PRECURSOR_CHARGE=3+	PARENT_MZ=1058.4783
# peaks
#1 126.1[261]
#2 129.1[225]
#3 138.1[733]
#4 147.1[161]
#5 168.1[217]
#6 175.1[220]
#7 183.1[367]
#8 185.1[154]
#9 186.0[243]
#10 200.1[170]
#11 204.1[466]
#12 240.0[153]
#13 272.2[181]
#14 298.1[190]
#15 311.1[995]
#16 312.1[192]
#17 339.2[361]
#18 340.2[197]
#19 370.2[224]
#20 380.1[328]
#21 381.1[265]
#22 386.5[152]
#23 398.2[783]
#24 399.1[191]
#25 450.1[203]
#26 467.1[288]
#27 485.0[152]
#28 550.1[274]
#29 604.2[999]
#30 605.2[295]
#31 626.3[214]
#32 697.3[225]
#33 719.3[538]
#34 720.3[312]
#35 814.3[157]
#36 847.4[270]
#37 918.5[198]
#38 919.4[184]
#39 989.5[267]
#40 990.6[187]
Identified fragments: no ion series assigned
Proposed sequence: unidentified
Precursor neutral mass: 3172.413 Da

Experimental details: The sample under study is from Mus musculus. Data were collected on Orbitrap Fusion Lumos. Expect fragment mass errors of up to 0.5 m/z.